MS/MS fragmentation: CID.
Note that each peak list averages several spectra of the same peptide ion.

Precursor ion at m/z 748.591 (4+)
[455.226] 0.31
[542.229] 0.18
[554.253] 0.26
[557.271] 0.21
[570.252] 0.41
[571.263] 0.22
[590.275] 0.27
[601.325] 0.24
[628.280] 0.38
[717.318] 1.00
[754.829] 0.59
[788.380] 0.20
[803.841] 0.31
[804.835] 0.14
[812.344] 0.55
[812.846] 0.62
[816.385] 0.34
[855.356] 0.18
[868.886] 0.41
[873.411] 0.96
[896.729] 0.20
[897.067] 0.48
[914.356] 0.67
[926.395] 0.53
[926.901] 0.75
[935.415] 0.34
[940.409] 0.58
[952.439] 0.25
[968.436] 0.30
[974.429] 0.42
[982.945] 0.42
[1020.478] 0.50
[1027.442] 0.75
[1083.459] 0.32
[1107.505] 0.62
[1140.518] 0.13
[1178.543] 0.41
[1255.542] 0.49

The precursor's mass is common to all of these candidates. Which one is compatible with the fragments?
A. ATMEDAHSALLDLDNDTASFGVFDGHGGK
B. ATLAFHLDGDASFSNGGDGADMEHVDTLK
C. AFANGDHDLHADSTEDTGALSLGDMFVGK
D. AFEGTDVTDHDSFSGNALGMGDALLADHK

ATMEDAHSALLDLDNDTASFGVFDGHGGK, choice A. Matching b and y ions: 21 for A, 3 for B, 1 for C and 0 for D.

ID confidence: near certain, 99%
Ions assigned:
455.226 y5
570.252 y6
717.318 y7
816.385 y8
873.411 y9
1020.478 y10
1107.505 y11
554.253 y11(2+)
1178.543 y12
754.829 y15(2+)
812.344 y16(2+)
868.886 y17(2+)
926.395 y18(2+)
982.945 y19(2+)
896.729 y26(3+)
940.409 y27(3+)
914.356 b9
1027.442 b10
1140.518 b11
1255.542 b12
628.280 b12(2+)
803.841 y16-NH3(2+)
974.429 y19-NH3(2+)
571.263 y6 13C
812.846 y16(2+) 13C
897.067 y26(3+) 13C
926.901 y18(2+) 13C